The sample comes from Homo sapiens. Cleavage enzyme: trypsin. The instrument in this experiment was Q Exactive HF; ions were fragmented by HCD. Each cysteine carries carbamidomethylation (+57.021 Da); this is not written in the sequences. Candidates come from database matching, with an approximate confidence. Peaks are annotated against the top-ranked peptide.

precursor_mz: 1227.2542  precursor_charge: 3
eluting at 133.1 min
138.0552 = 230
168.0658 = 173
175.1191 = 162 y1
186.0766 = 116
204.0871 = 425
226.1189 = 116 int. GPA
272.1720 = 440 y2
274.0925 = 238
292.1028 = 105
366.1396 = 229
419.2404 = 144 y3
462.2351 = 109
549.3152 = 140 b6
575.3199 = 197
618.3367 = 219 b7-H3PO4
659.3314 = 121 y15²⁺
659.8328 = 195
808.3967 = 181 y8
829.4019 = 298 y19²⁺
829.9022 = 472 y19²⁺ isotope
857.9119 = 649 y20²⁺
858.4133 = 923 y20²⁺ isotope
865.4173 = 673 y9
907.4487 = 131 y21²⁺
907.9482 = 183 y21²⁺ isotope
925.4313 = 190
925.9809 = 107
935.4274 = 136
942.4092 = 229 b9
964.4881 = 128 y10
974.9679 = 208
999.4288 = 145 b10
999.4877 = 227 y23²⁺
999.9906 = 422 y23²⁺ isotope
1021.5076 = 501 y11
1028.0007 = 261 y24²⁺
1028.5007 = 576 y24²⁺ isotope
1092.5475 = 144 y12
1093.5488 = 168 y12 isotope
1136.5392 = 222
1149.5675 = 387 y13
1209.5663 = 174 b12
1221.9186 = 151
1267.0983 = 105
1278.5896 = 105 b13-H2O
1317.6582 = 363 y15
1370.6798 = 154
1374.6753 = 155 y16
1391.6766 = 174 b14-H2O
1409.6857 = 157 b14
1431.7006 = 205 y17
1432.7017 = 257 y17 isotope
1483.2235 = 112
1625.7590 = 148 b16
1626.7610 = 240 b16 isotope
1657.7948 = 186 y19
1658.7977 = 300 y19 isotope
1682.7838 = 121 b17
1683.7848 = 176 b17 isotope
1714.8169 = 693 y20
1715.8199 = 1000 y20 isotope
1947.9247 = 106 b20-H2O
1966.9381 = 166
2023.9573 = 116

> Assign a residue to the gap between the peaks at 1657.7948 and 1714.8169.
The match is glycine (G): gap 57.0221, residue mass 57.0215.

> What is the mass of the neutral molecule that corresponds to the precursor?
It is 3678.741 Da, since (m/z − 1.00728) × 3 gives that value.

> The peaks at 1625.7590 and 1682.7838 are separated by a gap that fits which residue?
The separation is 57.0248, consistent with glycine (G) at residue mass 57.0215.

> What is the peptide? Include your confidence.
AGLGHIS[Phospho]PEGPLSLSEGPSVGPEGGPAGAGVGGGSSTFPR
Estimated confidence: 99%

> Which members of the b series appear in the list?
b6, b9, b10, b12, b14, b16 and b17.

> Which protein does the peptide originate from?
Disks large-associated protein 3 (DLGAP3, O95886), residues 52 to 91.

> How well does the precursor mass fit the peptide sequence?
Calculated m/z: 1227.2511; error: +2.5 ppm.